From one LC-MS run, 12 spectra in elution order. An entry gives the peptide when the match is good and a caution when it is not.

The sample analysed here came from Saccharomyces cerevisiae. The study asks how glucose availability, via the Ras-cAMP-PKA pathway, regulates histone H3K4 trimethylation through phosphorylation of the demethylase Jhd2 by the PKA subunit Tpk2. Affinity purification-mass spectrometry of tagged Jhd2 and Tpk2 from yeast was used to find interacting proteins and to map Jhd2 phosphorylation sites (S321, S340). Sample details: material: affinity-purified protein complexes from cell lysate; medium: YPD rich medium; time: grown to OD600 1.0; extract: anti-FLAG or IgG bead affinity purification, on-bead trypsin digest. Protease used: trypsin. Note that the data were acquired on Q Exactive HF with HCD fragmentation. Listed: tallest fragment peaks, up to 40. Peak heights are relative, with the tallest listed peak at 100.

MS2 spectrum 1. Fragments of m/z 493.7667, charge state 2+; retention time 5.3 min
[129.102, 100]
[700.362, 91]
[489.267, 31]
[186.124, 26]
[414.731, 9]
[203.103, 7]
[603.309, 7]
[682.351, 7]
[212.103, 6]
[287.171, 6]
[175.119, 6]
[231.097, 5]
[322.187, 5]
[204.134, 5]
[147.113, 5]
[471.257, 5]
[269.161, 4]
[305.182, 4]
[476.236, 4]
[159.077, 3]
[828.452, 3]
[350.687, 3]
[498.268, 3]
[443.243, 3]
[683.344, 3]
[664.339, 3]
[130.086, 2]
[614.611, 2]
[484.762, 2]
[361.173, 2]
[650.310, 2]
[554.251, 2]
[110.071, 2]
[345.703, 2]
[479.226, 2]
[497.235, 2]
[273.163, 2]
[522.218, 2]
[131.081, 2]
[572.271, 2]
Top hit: TGKPNPSTGK (99%)
Calculated mass: 985.5193 Da
Bonds covered: 8 of 9
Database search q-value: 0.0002
Measured neutral mass: 985.519 Da
Peptide ends: one end was not made by the enzyme
Order not fixed by the main ion series: P6-S7
Interpreted peaks: 129.10: y1-H2O | 700.36: y7 | 489.27: y5 | 186.12: y2-H2O | 414.73: y8++ | 603.31: y6 | 682.35: b7 | 212.10: PN internal | 287.17: b3 | 204.13: y2 | 147.11: y1 | 471.26: y5-H2O | 269.16: b3-H2O | 305.18: y3 | 159.08: b2 | 828.45: y8 | 350.69: y7++ | 498.27: b5 | 443.24: y9++ | 664.34: b7-H2O | 130.09: y1-NH3 | 484.76: prec-H2O++ | 497.24: PNPST internal | 131.08: a2

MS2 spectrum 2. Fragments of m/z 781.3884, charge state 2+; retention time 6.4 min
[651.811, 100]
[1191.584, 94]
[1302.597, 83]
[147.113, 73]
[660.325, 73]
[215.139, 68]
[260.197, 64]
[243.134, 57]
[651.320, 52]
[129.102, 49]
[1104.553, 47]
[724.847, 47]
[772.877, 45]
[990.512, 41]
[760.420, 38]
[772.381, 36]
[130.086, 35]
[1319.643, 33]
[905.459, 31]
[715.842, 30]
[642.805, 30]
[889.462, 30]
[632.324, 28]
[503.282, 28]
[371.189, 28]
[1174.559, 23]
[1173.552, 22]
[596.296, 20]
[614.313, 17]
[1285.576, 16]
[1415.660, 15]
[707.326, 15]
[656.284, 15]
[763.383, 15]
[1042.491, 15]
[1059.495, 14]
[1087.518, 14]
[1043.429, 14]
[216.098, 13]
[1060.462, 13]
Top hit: LEQSNTEKENEIK (99%)
Calculated mass: 1560.7631 Da
Bonds covered: 11 of 12
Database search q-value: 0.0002
Measured neutral mass: 1560.762 Da
Peptide ends: one end was not made by the enzyme
Order not fixed by the main ion series: N10-E11
Interpreted peaks: 651.81: y11-NH3++ | 1191.58: y10 | 147.11: y1 | 660.33: y11++ | 215.14: a2 | 260.20: y2 | 243.13: b2 | 651.32: y11-H2O++ | 129.10: y1-H2O | 1104.55: y9 | 724.85: y12++ | 772.88: prec-NH3++ | 990.51: y8 | 760.42: y6 | 772.38: prec-H2O++ | 130.09: y1-NH3 | 1319.64: y11 | 715.84: y12-H2O++ | 889.46: y7 | 632.32: y5 | 503.28: y4 | 371.19: b3 | 1174.56: y10-NH3 | 596.30: y10++ | 614.31: y5-H2O | 1415.66: b12 | 656.28: b6-NH3 | 1059.50: b9 | 1087.52: y9-NH3 | 216.10: QS internal

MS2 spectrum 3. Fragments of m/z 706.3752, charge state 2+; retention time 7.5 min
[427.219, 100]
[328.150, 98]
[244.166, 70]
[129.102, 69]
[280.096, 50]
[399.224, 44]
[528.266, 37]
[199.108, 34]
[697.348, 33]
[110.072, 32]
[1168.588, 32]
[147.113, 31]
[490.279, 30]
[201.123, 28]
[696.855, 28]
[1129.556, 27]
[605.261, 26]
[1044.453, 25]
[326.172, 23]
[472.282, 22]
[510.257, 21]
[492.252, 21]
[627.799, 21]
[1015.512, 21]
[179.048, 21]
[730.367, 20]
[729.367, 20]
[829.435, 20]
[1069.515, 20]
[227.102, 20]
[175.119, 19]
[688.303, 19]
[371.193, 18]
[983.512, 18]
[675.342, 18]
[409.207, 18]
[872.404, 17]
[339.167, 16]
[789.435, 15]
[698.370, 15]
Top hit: KLQETNPEEVPK (90%)
Calculated mass: 1410.7355 Da
Bonds covered: 5 of 11
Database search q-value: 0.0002
Measured neutral mass: 1410.736 Da
Peptide ends: one end was not made by the enzyme
Order not fixed by the main ion series: K1-N6, P7-E8
Interpreted peaks: 244.17: y2 | 129.10: y1-H2O | 697.35: b6-NH3 | 1168.59: b10 | 147.11: y1 | 472.28: y4 | 1069.52: b9 | 698.37: y6

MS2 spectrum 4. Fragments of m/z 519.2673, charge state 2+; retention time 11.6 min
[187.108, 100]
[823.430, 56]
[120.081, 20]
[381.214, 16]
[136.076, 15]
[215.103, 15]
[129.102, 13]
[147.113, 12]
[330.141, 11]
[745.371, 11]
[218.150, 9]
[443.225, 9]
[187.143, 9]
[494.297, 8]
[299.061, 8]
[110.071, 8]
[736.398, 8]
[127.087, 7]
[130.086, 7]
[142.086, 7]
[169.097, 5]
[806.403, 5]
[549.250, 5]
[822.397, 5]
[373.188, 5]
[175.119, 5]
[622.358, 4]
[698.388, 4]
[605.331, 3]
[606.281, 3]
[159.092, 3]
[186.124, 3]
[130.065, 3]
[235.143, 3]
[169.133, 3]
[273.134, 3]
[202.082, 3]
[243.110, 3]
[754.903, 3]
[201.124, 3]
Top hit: DVSNQLYAK (99%)
Calculated mass: 1036.5189 Da
Bonds covered: 7 of 8
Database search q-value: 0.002
Measured neutral mass: 1036.520 Da
Peptide ends: one end was not made by the enzyme
Order not fixed by the main ion series: D1-V2
Interpreted peaks: 187.11: a2 | 823.43: y7 | 381.21: y3 | 136.08: imm. Y | 215.10: b2 | 129.10: y1-H2O | 147.11: y1 | 330.14: SNQ internal | 218.15: y2 | 443.23: SNQL internal | 494.30: y4 | 736.40: y6 | 130.09: y1-NH3 | 806.40: y7-NH3 | 622.36: y5 | 605.33: y5-NH3 | 202.08: SN internal | 243.11: NQ internal | 201.12: y2-NH3

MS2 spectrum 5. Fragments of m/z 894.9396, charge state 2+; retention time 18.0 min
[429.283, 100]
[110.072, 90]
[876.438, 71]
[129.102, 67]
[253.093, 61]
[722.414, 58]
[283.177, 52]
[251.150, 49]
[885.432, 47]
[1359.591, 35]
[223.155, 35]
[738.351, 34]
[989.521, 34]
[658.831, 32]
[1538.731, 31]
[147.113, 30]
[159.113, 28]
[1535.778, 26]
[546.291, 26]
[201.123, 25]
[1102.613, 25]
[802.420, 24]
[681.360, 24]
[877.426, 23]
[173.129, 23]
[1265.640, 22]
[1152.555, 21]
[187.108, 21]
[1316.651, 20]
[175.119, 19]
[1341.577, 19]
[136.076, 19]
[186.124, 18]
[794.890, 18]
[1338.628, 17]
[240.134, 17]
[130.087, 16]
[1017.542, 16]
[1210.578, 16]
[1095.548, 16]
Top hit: HLGLGDLDEAESNYKK (55%)
Measured neutral mass: 1787.865 Da
Interpreted peaks: 110.07: imm. H | 129.10: y1-H2O | 251.15: b2 | 223.16: a2 | 1538.73: y14 | 147.11: y1 | 136.08: imm. Y | 130.09: y1-NH3

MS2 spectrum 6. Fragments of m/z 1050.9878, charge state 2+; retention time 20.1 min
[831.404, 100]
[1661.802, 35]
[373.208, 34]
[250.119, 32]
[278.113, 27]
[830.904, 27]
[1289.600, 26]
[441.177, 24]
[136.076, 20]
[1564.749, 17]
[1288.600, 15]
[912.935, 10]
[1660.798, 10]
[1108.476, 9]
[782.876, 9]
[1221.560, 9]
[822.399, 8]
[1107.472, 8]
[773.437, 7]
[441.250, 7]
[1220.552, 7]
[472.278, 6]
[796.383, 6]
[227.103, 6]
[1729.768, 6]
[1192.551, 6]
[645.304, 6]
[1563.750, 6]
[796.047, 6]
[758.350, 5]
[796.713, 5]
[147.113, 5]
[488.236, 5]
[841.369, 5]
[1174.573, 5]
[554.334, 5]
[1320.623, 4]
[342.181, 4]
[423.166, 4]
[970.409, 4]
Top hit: NYYPPFVLHESHEDPEK (99%)
Calculated mass: 2099.9589 Da
Bonds covered: 10 of 16
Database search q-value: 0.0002
Measured neutral mass: 2099.961 Da
Peptide ends: one end was not made by the enzyme
Order not fixed by the main ion series: N1-Y2, P5-V7, S11-E13, P15-E16
Interpreted peaks: 373.21: y3 | 250.12: a2 | 278.11: b2 | 830.90: y14++ | 441.18: b3 | 136.08: imm. Y | 1660.80: y14 | 1108.48: y9 iso1 | 1221.56: y10 iso1 | 1107.47: y9 | 441.25: PPFV internal | 1220.55: y10 | 227.10: PE internal | 1563.75: y13 | 147.11: y1 | 488.24: y4 | 841.37: y7 | 554.33: PPFVL internal | 342.18: PPF internal | 423.17: b3-H2O | 970.41: y8

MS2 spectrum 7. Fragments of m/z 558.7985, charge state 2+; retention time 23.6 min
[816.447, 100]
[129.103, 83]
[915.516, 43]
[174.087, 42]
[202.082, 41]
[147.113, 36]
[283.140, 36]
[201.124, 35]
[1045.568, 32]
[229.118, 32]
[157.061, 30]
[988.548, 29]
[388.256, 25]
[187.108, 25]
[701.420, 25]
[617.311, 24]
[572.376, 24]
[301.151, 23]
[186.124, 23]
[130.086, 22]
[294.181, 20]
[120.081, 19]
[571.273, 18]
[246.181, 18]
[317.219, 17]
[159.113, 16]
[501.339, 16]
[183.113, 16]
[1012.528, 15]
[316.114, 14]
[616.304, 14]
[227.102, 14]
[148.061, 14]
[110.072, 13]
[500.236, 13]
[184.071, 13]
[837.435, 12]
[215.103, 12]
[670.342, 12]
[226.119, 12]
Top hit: NSVDEALAAVK (99%)
Calculated mass: 1115.5823 Da
Bonds covered: 9 of 10
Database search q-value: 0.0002
Measured neutral mass: 1115.582 Da
Peptide ends: one end was not made by the enzyme
Order not fixed by the main ion series: N1-S2
Interpreted peaks: 816.45: y8 | 129.10: y1-H2O | 915.52: y9 | 174.09: a2 | 202.08: b2 | 147.11: y1 | 283.14: b3-H2O | 388.26: y4 | 187.11: SV internal | 701.42: y7 | 572.38: y6 | 301.15: b3 | 130.09: y1-NH3 | 246.18: y2 | 317.22: y3 | 159.11: SV-CO internal | 501.34: y5 | 316.11: DEA internal | 184.07: b2-H2O | 215.10: VD internal

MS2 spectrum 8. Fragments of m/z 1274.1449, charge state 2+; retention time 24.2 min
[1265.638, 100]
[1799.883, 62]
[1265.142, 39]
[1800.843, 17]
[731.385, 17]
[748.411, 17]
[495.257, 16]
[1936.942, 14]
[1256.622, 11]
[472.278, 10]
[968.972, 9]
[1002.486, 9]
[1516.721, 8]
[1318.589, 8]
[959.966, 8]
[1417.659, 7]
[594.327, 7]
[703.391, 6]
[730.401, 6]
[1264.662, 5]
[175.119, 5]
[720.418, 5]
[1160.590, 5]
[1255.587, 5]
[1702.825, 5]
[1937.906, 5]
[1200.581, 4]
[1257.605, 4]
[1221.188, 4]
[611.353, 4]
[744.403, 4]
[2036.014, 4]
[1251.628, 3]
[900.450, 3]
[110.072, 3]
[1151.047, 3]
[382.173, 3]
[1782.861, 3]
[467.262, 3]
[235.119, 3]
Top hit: QVGNIVHPSVVVSNDEENNELVR (99%)
Calculated mass: 2546.2725 Da
Bonds covered: 11 of 22
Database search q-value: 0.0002
Measured neutral mass: 2546.275 Da
Peptide ends: one end was not made by the enzyme
Order not fixed by the main ion series: Q1-V2, G3-I5, S9-V10, S13-D15, N18-V22
Interpreted peaks: 1265.64: prec-NH3++ | 1799.88: y16 | 1265.14: prec-H2O++ | 731.39: b7-NH3 | 748.41: b7 | 495.26: b5-NH3 | 1936.94: y17 | 968.97: y17++ | 1002.49: y8 | 1516.72: y13 | 1318.59: y11 | 959.97: y17-H2O++ | 1417.66: y12 | 594.33: b6-NH3 | 730.40: b7-H2O | 175.12: y1 | 720.42: a7 | 1160.59: y21++ | 1702.83: y15 | 611.35: b6 | 744.40: y6 | 2036.01: y18 | 900.45: y16++ | 110.07: imm. H | 382.17: b4-NH3 | 1782.86: y16-NH3 | 235.12: HP internal

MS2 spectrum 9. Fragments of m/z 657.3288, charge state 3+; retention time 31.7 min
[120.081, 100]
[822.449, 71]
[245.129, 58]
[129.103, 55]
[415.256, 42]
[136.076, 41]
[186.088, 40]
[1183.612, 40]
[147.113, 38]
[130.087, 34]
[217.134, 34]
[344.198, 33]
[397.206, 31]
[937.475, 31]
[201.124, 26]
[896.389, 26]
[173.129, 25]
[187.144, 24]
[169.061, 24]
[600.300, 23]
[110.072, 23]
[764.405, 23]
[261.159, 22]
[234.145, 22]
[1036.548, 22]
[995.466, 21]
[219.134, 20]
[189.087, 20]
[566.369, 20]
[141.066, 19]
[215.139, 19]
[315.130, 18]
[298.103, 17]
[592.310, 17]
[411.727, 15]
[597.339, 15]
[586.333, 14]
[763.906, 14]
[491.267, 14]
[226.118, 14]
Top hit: ANEEPFVFVDPQHEALK (99%)
Calculated mass: 1968.9581 Da
Bonds covered: 9 of 16
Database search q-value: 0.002
Measured neutral mass: 1968.965 Da
Peptide ends: one end was not made by the enzyme
Order not fixed by the main ion series: A1-N2, P5-V7, P11-Q12, H13-L16
Interpreted peaks: 120.08: imm. F | 822.45: y7 | 245.13: PF internal | 129.10: y1-H2O | 186.09: b2 | 1183.61: y10 | 147.11: y1 | 130.09: y1-NH3 | 217.13: PF-CO internal | 344.20: PFV internal | 937.48: y8 | 169.06: b2-NH3 | 110.07: imm. H | 764.41: y13++ iso1 | 1036.55: y9 | 315.13: b3 | 298.10: b3-NH3 | 592.31: y10++ | 411.73: y7++ | 597.34: y5 | 763.91: y13++ | 491.27: PFVF internal | 226.12: PQ internal

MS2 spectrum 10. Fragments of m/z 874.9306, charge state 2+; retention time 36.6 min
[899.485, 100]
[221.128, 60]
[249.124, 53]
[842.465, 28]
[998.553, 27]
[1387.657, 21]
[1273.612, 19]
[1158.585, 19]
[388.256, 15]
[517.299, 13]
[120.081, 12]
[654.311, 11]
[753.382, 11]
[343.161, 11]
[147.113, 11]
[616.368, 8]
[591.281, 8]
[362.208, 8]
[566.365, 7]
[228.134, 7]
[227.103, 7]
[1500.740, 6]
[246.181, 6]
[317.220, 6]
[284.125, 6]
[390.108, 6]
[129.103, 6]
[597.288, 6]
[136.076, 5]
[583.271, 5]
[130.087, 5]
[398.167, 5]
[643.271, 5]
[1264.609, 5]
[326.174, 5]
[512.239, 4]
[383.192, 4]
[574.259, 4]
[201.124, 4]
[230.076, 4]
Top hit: TFLNDC[Carbamidomethyl]VGPEVEAAVK (99%)
Calculated mass: 1747.8451 Da
Bonds covered: 13 of 15
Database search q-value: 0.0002
Measured neutral mass: 1747.847 Da
Peptide ends: one end was not made by the enzyme
Order not fixed by the main ion series: T1-F2, P9-E10
Interpreted peaks: 899.49: y9 | 221.13: a2 | 249.12: b2 | 842.47: y8 | 998.55: y10 | 1387.66: y13 | 1273.61: y12 | 1158.59: y11 | 388.26: y4 | 517.30: y5 | 120.08: imm. F | 343.16: LND internal | 147.11: y1 | 616.37: y6 | 591.28: b5 | 362.21: b3 | 228.13: LN internal | 227.10: PE internal | 1500.74: y14 | 246.18: y2 | 317.22: y3 | 284.13: GPE internal | 390.11: NDC[Carbamidomethyl] internal | 129.10: y1-H2O | 597.29: PEVEAA internal | 130.09: y1-NH3 | 326.17: PEV internal | 383.19: VGPE internal | 230.08: ND internal

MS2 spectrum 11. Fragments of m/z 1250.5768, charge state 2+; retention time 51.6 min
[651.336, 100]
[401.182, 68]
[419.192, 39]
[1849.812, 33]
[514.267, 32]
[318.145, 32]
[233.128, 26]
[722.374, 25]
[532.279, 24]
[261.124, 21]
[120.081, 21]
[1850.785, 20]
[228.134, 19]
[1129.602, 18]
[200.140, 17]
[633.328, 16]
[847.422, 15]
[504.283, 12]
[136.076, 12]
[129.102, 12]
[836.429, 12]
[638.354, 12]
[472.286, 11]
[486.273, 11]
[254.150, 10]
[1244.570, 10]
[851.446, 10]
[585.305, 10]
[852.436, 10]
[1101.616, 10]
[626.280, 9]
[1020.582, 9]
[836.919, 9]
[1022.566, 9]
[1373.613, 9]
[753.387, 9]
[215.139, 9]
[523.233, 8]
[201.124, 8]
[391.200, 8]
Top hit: NLDDSVDDEKLEEEFAPYGTIT (60%)
Measured neutral mass: 2499.139 Da
Interpreted peaks: 651.34: y6 | 419.19: PYGT internal | 1849.81: b16 | 318.15: PYG internal | 722.37: y7 | 532.28: PYGTI internal | 120.08: imm. F | 228.13: b2 | 200.14: a2 | 633.33: y6-H2O | 136.08: imm. Y | 1244.57: b11 | 626.28: b6-H2O | 1373.61: b12 | 215.14: y2-H2O

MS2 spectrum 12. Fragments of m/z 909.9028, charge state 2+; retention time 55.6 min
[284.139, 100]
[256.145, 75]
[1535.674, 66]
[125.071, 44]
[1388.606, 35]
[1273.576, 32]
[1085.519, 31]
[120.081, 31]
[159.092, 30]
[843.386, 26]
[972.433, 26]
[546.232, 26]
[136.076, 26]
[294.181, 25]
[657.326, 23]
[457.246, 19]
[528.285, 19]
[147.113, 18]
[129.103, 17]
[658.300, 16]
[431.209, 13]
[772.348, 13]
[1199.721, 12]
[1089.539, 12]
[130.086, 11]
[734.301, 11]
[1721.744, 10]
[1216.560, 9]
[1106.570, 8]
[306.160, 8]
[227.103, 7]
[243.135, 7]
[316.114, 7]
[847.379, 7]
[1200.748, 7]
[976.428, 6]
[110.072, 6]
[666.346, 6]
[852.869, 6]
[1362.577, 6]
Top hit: PWFDGMLEADEAYFK (99%)
Calculated mass: 1817.7971 Da
Bonds covered: 14 of 14
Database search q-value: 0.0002
Measured neutral mass: 1817.791 Da
Peptide ends: one end was not made by the enzyme
Order not fixed by the main ion series: none
Interpreted peaks: 284.14: b2 | 256.15: a2 | 1535.67: y13 | 1388.61: y12 | 1273.58: y11 | 1085.52: y9 | 120.08: imm. F | 159.09: imm. W | 843.39: y7 | 972.43: y8 | 546.23: b4 | 136.08: imm. Y | 294.18: y2 | 657.33: y5 | 457.25: y3 | 528.29: y4 | 147.11: y1 | 129.10: y1-H2O | 431.21: b3 | 772.35: y6 | 130.09: y1-NH3 | 734.30: b6 | 1721.74: y14 | 1216.56: y10 | 243.14: LE internal | 316.11: EAD internal | 847.38: b7 | 976.43: b8 | 852.87: y14-NH3++ | 1362.58: b12